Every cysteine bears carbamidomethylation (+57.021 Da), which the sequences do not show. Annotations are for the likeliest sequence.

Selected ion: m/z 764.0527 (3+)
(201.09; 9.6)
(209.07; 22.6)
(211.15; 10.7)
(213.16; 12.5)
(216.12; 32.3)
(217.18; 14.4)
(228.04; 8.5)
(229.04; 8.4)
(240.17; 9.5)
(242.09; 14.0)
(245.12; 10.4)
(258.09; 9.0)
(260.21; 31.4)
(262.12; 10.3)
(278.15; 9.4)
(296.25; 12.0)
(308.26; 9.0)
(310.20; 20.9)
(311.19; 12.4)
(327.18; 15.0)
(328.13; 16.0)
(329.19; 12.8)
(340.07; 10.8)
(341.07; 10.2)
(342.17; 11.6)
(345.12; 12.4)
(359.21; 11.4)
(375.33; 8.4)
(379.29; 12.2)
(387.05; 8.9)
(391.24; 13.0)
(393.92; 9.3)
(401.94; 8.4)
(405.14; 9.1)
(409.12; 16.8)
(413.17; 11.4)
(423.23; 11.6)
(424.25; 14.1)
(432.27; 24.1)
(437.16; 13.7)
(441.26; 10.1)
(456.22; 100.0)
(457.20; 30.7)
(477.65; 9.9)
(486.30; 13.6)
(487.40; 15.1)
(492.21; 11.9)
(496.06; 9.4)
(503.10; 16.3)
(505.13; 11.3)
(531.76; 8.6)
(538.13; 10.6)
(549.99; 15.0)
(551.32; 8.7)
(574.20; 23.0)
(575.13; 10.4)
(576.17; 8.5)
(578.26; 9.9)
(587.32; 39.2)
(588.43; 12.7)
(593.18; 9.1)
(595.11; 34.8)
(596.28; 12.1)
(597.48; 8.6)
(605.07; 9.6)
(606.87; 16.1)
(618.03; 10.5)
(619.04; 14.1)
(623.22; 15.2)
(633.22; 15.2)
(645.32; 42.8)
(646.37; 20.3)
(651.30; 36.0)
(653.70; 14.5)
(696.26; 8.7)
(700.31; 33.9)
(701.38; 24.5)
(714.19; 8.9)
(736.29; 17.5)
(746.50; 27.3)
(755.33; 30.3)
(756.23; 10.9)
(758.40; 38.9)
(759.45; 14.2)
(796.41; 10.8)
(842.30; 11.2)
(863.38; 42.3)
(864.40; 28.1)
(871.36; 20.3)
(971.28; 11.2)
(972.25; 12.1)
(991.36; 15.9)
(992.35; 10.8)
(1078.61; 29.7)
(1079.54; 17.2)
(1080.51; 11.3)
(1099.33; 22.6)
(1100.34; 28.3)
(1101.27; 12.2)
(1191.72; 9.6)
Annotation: [(260.21, "y2 +IK"), (359.21, "y3 +V"), (456.22, "y4 +P"), (587.32, "y5 +M"), (700.31, "y6 +L"), (863.38, "y7 +Y"), (991.36, "y8 +Q"), (1078.61, "y9 +S"), (1191.72, "y10 +L"), (209.07, "b2 +AH"), (409.12, "b4 +SL"), (595.11, "b5 +W"), (755.33, "b6 +C"), (842.30, "b7 +S"), (971.28, "b8 +E"), (486.30, "b8(2+)"), (1099.33, "b9 +Q"), (606.87, "b10(2+) +L"), (714.19, "b12(2+) +SQ"), (758.40, "p-H2O(3+)"), (457.20, "y4 iso1"), (588.43, "y5 iso1"), (756.23, "b6 iso1"), (864.40, "y7 iso1"), (992.35, "y8 iso1"), (1079.54, "y9 iso1")]
Candidates, best first:
* AHSLWCSEQLSQYLMPVIK (confidence 99%)
Modified residues: only the fixed ones; Calculated mass: 2289.1286 Da; Mass error: +3.3 ppm; Matched intensity: 39%; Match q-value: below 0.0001; Protein's organism: Bacillus subtilis; Order not shown by the fragments: A1-H2, S3-L4, I18-K19

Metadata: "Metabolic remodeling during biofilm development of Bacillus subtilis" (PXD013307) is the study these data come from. Species of origin: Bacillus subtilis subsp. subtilis NCIB 3610 = ATCC 6051 = DSM 10. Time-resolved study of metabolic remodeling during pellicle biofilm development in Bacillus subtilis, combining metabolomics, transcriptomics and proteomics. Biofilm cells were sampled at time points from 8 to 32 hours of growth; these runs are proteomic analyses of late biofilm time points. Conditions of this sample: strain: NCIB 3610; material: pellicle biofilm cells; time: 28 h. Digestion was done with trypsin. The peptide ions were fragmented by HCD. Fragment tolerance: 0.5 m/z.